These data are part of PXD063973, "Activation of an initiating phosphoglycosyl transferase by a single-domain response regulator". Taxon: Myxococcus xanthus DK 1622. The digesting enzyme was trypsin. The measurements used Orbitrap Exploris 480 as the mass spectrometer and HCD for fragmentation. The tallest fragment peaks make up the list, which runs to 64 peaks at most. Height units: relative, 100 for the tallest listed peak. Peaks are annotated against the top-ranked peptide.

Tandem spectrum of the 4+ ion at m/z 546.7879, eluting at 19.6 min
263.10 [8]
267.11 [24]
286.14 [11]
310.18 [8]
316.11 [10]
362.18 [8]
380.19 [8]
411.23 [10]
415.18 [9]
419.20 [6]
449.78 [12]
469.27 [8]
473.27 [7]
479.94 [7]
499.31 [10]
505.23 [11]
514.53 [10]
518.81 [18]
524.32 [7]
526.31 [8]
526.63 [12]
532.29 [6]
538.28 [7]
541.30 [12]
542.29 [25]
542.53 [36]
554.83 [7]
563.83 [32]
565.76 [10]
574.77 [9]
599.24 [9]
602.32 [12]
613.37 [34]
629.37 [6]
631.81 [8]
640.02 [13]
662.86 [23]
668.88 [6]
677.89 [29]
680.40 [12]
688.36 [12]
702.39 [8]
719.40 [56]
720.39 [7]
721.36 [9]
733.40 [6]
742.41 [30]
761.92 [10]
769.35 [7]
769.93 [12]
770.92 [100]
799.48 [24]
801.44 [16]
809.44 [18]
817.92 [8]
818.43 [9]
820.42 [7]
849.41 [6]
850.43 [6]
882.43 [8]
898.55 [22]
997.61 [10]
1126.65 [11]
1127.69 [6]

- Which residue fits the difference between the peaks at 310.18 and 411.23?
  The two peaks differ by 101.05; this matches threonine (T), residue mass 101.05.

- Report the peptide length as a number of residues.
  The peptide is 19 residues long.

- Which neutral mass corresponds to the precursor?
  First m/z − 1.00728, then × 4: 2183.122 Da.

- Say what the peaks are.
  m/z 267.11: b2+
m/z 310.18: y2+
m/z 362.18: b3-H2O+
m/z 380.19: b3+
m/z 411.23: y3+
m/z 419.20: b4-H2O+
m/z 469.27: y8++
m/z 514.53: y18++++
m/z 518.81: y9++
m/z 532.29: b5-H2O+
m/z 542.29: p-H2O++++
m/z 542.53: p-NH3++++
m/z 565.76: b10-H2O++
m/z 574.77: b10++
m/z 599.24: internal-PDRDD
m/z 602.32: y16+++
m/z 640.02: y17+++
m/z 680.40: y6+
m/z 688.36: b12++
m/z 809.44: y7+
m/z 817.92: y14++
m/z 818.43: y14++ iso1

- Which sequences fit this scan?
  EHLGLPDRDDVKEGVITYK (almost certain)
Probably co-isolated: VGEEVEVVGLRPTQK (3+), giving b3+ 286.14, b4+ 415.18, y4+ 473.27, y7+ 799.48, y8+ 898.55, y9+ 997.61, y10+ 1126.65